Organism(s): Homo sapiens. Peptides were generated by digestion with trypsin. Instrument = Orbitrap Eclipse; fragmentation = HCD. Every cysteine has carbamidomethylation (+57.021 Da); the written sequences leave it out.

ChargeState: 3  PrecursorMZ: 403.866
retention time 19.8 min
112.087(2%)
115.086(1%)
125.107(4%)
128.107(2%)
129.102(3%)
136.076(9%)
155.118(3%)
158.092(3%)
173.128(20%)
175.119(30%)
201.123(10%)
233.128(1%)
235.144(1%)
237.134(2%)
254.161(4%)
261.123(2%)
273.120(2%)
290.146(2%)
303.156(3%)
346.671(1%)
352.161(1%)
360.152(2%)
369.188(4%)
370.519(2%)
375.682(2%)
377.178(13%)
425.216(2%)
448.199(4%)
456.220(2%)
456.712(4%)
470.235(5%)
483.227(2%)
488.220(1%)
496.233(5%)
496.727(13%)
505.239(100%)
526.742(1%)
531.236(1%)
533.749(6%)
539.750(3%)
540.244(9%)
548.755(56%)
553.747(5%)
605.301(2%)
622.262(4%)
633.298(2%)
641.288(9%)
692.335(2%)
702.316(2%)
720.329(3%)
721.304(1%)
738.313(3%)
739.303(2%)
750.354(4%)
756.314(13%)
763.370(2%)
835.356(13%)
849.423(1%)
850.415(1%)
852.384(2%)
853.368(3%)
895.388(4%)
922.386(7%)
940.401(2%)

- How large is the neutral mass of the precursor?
  Mass (neutral) 1208.576 Da, computed as (m/z − 1.00728) × 3.

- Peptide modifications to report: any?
  No.

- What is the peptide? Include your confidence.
  LSPRDTYSDR - high, 99%

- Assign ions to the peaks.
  [(112.087, "Imm-R-NH3"), (136.076, "Imm-Y"), (158.092, "y1-NH3"), (173.128, "a2"), (175.119, "y1"), (201.123, "b2"), (254.161, "int(PR)"), (273.120, "y2-NH3"), (290.146, "y2"), (360.152, "y3-NH3"), (369.188, "int(PRD)"), (377.178, "y3"), (448.199, "y7-NH3^2"), (456.220, "int(SPRD)"), (456.712, "y7^2"), (470.235, "int(PRDT)"), (496.233, "y8-H2O^2"), (496.727, "y8-NH3^2"), (505.239, "y8^2"), (539.750, "y9-H2O^2"), (540.244, "y4"), (548.755, "y9^2"), (605.301, "precursor^2"), (633.298, "int(PRDTY)"), (641.288, "y5"), (720.329, "int(PRDTYS)"), (756.314, "y6"), (895.388, "y7-NH3")]

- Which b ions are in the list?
  b2.